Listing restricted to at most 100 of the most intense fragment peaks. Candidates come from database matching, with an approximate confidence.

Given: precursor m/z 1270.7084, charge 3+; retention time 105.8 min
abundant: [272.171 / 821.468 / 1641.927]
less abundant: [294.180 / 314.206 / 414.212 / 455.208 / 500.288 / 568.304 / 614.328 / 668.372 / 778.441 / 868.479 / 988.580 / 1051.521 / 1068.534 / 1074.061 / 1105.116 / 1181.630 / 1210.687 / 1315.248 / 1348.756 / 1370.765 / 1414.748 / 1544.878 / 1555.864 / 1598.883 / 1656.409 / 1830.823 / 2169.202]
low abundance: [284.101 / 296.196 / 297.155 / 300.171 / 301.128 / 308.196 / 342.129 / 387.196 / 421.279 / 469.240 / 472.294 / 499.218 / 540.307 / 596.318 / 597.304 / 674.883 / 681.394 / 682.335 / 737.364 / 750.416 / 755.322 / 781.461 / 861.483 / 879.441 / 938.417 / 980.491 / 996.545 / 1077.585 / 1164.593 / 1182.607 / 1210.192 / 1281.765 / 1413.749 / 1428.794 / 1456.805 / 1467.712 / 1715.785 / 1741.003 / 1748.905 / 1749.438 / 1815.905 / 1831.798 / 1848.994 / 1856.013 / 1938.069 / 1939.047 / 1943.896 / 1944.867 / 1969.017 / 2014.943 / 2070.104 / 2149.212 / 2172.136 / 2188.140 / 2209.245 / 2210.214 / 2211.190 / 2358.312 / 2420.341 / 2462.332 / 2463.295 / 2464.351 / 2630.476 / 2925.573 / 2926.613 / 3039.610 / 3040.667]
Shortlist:
1. TVLWNPEDLIPLPIPKQDVPPVPAALQSLPALDPR	almost certain, 99%
Chemical formula: C178H285N43O49
Precursor mass error: -2.6 ppm
Share of listed intensity explained: 67%
Bonds covered: 19 of 34
Precursor neutral mass: 3809.103 Da
Assignments:
y2+: 272.171
VPP internal: 294.180
b3-H2O+: 296.196
LW internal: 300.171
WN internal: 301.128
PLP internal: 308.196
b3+: 314.206
PED internal: 342.129
y3+: 387.196
LWN internal: 414.212
IPLP internal: 421.279
PKQD internal: 469.240
a4+: 472.294
b4+: 500.288
PKQDV internal: 568.304
b5-H2O+: 596.318
b5-NH3+: 597.304
b5+: 614.328
y6+: 668.372
y13++: 674.883
y7+: 781.461
y16++: 821.468
y8+: 868.479
b8-NH3+: 938.417
y9+: 996.545
b9-NH3+: 1051.521
b9+: 1068.534
y21++: 1105.116
b10-NH3+: 1164.593
b10+: 1181.630
y23++: 1210.192
y23++ 13C: 1210.687
y25++: 1315.248
y13+: 1348.756
y15+: 1544.878
y30++: 1598.883
y16+: 1641.927
y17+: 1741.003
y18+: 1856.013
b17-NH3+: 1938.069
b18+: 2070.104
b19+: 2169.202
y21+: 2209.245
b22+: 2462.332
b24+: 2630.476
b27-NH3+: 2925.573

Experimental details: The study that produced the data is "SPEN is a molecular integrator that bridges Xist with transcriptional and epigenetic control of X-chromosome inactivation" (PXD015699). This sample is of Mus musculus origin. Sample conditions: material: nuclear extract; extract: GFP-trap immunoprecipitate. Digestion of the proteins employed trypsin. Instrument: Q Exactive HF-X; fragmentation: HCD.